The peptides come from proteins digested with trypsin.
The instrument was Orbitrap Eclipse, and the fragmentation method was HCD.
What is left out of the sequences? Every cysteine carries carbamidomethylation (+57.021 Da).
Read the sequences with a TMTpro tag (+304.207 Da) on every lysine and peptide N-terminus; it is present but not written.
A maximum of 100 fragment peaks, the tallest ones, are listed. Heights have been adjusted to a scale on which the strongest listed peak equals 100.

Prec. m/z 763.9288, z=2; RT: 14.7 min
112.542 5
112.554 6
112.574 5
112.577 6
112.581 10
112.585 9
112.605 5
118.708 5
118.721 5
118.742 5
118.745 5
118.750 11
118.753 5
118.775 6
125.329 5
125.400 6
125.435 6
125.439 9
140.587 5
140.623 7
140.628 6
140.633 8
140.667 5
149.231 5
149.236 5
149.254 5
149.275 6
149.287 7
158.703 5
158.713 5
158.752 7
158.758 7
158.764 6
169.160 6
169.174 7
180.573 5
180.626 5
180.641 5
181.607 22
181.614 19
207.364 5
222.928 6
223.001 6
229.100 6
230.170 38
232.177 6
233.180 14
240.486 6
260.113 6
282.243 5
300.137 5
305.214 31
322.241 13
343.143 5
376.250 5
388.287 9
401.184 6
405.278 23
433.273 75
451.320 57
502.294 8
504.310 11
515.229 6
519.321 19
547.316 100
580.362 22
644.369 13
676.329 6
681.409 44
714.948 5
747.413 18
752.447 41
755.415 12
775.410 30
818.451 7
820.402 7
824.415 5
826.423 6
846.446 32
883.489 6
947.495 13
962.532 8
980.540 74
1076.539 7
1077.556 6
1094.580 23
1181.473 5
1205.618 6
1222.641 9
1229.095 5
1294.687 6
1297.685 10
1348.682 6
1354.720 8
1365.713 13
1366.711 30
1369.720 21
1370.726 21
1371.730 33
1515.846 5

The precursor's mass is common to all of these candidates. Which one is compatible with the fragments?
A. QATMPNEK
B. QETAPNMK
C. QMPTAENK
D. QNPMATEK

D, that is, QNPMATEK. Matched fragment ions of the b and y series: 7 for A, 4 for B, 4 for C and 14 for D.

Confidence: firm, 99%
Matched peaks: int(PM) 229.100, int(PMA) 300.137, intact tag 305.214, int(NPM) 343.143, int(PMAT) 401.184, a1 405.278, b1 433.273, y1 451.320, a2 519.321, b2 547.316, y2 580.362, b3 644.369, y3 681.409, a4 747.413, y4 752.447, prec-NH3^2 755.415, b4 775.410, a5 818.451, b5 846.446, y5 883.489, b6 947.495, y6-H2O 962.532, y6 980.540, b7 1076.539, y7-NH3 1077.556, y7 1094.580